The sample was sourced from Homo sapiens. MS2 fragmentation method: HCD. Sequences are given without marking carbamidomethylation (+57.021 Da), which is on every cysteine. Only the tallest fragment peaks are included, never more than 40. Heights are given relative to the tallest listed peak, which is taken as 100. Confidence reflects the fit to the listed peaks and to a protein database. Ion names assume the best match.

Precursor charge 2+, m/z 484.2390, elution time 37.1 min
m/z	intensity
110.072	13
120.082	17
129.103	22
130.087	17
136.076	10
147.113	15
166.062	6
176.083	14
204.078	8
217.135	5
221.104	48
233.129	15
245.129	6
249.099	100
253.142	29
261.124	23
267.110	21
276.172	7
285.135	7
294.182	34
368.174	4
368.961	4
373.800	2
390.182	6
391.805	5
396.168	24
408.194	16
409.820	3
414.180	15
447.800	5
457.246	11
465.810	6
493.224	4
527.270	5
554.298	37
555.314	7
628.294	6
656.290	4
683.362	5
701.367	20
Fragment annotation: y1+ at 147.113 | y2+ at 294.182 | y3+ at 457.246 | y4+ at 554.298 | y5+ at 701.367 | b2+ at 267.110 | b3+ at 414.180 | y1-H2O+ at 129.103 | y1-NH3+ at 130.087 | y2-H2O+ at 276.172 | b2-H2O+ at 249.099 | b3-H2O+ at 396.168 | b4-H2O+ at 493.224 | b5-H2O+ at 656.290 | internal-FP-CO at 217.135 | internal-PY-CO at 233.129 | internal-FP at 245.129 | internal-PY at 261.124 | internal-HF at 285.135 | internal-FPY at 408.194 | immonium H at 110.072 | immonium F at 120.082 | immonium Y at 136.076
Rank 1: EHFPYFK
How sure: 0.99
Modified residues: none; Molecular formula: C49H62N10O11; Calculated monoisotopic mass: 966.4600 Da; Error: +3.6 ppm; Share of listed intensity explained: 73%; Backbone bonds with an ion: 5 of 6